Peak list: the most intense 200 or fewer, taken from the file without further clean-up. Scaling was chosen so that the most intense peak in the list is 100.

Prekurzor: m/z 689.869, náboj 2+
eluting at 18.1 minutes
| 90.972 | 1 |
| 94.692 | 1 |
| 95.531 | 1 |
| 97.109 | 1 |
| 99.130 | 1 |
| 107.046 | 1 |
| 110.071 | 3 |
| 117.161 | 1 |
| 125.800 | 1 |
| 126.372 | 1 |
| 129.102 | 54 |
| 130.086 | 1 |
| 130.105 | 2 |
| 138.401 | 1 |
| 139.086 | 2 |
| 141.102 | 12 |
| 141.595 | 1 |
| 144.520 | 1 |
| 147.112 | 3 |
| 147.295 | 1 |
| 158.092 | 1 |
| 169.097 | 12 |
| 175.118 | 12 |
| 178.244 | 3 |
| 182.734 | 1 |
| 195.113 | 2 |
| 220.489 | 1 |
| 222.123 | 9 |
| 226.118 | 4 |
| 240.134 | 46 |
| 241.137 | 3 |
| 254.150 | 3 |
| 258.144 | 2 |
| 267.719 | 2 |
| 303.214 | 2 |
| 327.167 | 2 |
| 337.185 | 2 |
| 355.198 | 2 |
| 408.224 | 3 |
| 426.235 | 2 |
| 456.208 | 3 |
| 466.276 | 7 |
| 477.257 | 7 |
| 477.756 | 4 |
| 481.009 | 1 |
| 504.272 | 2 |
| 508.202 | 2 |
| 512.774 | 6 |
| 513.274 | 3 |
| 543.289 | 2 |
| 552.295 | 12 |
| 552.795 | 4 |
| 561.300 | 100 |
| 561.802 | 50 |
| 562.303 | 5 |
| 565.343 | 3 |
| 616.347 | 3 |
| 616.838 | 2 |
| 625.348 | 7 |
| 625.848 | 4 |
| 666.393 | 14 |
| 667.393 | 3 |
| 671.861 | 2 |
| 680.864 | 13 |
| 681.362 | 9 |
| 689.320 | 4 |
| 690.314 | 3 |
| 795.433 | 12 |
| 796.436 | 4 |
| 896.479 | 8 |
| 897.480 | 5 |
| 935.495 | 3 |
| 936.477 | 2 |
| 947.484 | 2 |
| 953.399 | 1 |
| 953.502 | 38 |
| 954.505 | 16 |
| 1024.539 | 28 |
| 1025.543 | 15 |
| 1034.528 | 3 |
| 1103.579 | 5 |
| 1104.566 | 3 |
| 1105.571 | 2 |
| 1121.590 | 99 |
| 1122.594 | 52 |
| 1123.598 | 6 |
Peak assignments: 175.118 is y1, 303.214 is y2, 466.276 is y3, 565.343 is y4, 666.393 is y5, 795.433 is y6, 896.479 is y7, 953.502 is y8, 477.257 is y8²⁺, 1024.539 is y9, 512.774 is y9²⁺, 1121.590 is y10, 561.300 is y10²⁺, 625.348 is y11²⁺, 258.144 is b2, 355.198 is b3, 426.235 is b4, 158.092 is y1-NH3, 935.495 is y8-H2O, 936.477 is y8-NH3, 1103.579 is y10-H2O, 1104.566 is y10-NH3, 552.295 is y10-H2O²⁺, 616.347 is y11-H2O²⁺, 616.838 is y11-NH3²⁺, 240.134 is b2-H2O, 337.185 is b3-H2O, 408.224 is b4-H2O, 680.864 is p-H2O²⁺, 141.102 is int(PA-CO), 169.097 is int(PA), 226.118 is int(PAG), 327.167 is int(PAGT), 456.208 is int(PAGTE), 241.137 is b2-H2O M+1, 477.756 is y8²⁺ M+1, 513.274 is y9²⁺ M+1, 552.795 is y10-H2O²⁺ M+1, 561.802 is y10²⁺ M+1, 562.303 is y10²⁺ M+2, 625.848 is y11²⁺ M+1, 667.393 is y5 M+1, 681.362 is p-H2O²⁺ M+1, 796.436 is y6 M+1, 897.480 is y7 M+1, 954.505 is y8 M+1, 1025.543 is y9 M+1, 1105.571 is y10-NH3 M+1, 1122.594 is y10 M+1, 1123.598 is y10 M+2
Sequence: EKPAGTETVYKR
Posterior probability: 0.99
Close rivals: n/a
Chemical formula: C60H99N17O20; Theoretical neutral mass: 1377.7252 Da; Intensity explained: 85%; Bonds covered: 11 of 11; Neutral mass: 1377.723 Da

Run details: Origin (species): Prevotella intermedia ATCC 25611 = DSM 20706. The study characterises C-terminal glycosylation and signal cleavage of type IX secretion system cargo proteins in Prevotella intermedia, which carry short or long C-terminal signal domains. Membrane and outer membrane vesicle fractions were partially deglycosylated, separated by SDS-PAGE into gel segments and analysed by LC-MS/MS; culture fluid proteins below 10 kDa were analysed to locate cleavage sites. Recorded for this sample: strain: ATCC 25611; medium: brain-heart infusion and tryptic soy broth with hemin, vitamin K and cysteine; time: 24 h growth. Peptides were produced with trypsin as the protease. MS used: Orbitrap Fusion Lumos.